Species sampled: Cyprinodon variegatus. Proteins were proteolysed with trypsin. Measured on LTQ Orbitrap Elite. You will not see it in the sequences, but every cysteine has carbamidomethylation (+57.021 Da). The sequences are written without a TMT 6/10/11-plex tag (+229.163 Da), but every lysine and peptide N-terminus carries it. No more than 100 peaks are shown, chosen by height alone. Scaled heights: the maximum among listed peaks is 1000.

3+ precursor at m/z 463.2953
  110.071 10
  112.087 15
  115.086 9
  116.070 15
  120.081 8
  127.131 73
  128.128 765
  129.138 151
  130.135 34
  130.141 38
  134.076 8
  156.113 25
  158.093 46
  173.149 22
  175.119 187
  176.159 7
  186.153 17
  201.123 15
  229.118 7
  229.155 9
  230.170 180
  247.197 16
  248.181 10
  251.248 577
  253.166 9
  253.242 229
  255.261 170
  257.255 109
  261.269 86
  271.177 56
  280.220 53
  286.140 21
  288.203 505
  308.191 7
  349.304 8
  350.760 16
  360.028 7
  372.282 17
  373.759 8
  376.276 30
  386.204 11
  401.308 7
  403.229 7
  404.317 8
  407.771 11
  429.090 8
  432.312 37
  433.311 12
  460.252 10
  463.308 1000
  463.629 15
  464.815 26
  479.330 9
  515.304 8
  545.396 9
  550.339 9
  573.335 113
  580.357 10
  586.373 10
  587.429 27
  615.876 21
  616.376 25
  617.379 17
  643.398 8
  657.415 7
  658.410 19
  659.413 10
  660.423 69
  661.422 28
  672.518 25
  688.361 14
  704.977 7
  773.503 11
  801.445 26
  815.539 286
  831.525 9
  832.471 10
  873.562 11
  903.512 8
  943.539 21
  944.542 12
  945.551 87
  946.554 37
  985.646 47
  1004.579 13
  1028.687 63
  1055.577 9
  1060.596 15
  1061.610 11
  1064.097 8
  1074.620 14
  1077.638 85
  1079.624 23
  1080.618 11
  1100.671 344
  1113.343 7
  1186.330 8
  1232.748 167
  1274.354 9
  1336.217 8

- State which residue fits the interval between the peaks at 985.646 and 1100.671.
  It works out to 115.025, which fits aspartate (D) (residue mass 115.027).

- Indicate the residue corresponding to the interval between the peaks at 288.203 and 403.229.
  Observed 115.026, residue mass 115.027, matched to aspartate (D).

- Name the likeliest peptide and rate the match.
  KLDLGDLR 0.99

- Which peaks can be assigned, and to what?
  reporter: 128.13
y2: 288.20
b6: 1100.67
b3: 815.54
y1: 175.12
whole tag: 230.17
reporter: 129.14
y5: 573.34
reporter: 127.13
y2-17: 271.18
b5: 985.65
y1-17: 158.09
reporter: 130.14
reporter: 130.14
b1: 587.43
y7: 801.45
a2: 672.52
int. DLG: 286.14
b2(2+): 350.76
immonium R-17: 112.09
y6: 688.36
y3-17: 386.20
y4: 460.25
y3: 403.23